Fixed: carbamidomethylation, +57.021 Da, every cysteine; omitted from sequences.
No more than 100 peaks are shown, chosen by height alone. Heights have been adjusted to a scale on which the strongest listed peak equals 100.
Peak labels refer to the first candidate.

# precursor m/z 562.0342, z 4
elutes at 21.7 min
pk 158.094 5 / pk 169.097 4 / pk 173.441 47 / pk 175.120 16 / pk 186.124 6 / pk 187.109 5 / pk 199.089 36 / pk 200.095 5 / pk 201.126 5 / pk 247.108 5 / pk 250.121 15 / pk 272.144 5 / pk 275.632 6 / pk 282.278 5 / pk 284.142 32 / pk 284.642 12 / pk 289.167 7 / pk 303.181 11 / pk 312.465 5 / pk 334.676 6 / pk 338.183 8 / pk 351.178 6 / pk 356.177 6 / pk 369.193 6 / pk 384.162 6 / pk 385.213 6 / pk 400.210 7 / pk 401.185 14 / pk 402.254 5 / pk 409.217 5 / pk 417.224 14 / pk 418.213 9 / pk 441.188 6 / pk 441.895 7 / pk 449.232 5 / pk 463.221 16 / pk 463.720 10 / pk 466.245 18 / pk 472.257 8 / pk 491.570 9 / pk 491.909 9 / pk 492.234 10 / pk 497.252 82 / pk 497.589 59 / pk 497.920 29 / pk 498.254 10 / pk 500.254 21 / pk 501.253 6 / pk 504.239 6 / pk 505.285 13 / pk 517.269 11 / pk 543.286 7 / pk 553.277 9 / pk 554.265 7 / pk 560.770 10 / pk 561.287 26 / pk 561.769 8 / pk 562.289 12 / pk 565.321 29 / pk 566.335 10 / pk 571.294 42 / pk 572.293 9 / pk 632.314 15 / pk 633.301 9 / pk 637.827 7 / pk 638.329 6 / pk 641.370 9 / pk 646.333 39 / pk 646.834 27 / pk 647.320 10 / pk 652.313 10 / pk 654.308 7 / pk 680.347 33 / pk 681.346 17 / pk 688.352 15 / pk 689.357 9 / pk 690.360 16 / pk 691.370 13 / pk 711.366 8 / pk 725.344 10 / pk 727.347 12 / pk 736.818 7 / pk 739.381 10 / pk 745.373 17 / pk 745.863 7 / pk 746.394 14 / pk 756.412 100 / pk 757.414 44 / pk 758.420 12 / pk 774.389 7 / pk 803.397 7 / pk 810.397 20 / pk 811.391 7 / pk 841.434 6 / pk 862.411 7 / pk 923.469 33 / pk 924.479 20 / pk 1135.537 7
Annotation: {"175.120": "y1", "338.183": "y2", "466.245": "y3", "565.321": "y4", "680.347": "y5", "923.469": "y8", "774.389": "y13^2", "401.185": "b3", "500.254": "b4", "690.360": "b12^2", "158.094": "y1-NH3", "384.162": "b3-NH3", "725.344": "b13-NH3^2", "472.257": "a4", "501.253": "b4 isotope", "681.346": "y5 isotope", "924.479": "y8 isotope"}
Match: DREVTPAWRPNGSVDVQYR (prob. 90%)
Elemental formula: C97H149N31O31 | Calculated monoisotopic mass: 2244.1036 Da | Mass error: +1.8 ppm | Protein match: Major outer membrane protein (PSR69_01765, A0AAX3MBK8) | Residues: 47-65 | Organism: Fusobacterium nucleatum | Measured neutral mass: 2244.108 Da | Residues whose order the peaks leave open: D1-E3, T5-P6, A7-N11, S13-V14

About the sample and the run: The sample under study is from Fusobacterium nucleatum subsp. nucleatum ATCC 23726. Sample conditions: strain: ATCC 23726. Proteolytic enzyme: trypsin. These are HCD spectra acquired on Orbitrap Fusion.